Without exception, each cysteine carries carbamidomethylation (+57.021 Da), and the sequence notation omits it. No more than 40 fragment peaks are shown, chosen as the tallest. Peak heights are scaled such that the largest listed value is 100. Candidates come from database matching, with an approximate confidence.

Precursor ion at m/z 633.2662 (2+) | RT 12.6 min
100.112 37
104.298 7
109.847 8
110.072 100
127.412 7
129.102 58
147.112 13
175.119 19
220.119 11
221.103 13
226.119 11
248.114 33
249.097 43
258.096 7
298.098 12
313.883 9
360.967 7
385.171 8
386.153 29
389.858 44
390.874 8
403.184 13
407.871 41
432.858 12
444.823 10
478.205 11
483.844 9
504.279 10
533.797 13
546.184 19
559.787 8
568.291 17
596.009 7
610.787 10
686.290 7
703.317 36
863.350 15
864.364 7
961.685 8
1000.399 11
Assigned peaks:
| m/z | ion |
|---|---|
| 147.112 | y1 +K |
| 478.205 | y4 +CGN |
| 703.317 | y6 +PQ |
| 863.350 | y7 +C |
| 1000.399 | y8 +H |
| 403.184 | b3 +QHH |
| 129.102 | y1-H2O |
| 686.290 | y6-NH3 |
| 248.114 | b2-H2O |
| 249.097 | b2-NH3 |
| 385.171 | b3-H2O |
| 386.153 | b3-NH3 |
| 546.184 | b4-NH3 |
| 226.119 | int. PQ |
| 298.098 | int. HC |
| 110.072 | Imm-H |
Leading candidate: QHHCPQCGNK
Confidence: 0.99
PTMs: only the fixed ones
Formula: C49H76N20O16S2
Bond coverage: 5 of 9
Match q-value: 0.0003

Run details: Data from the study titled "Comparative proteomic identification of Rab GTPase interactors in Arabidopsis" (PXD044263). Taxon: Arabidopsis thaliana. The enzyme used for digestion was trypsin. The instrument was Q Exactive.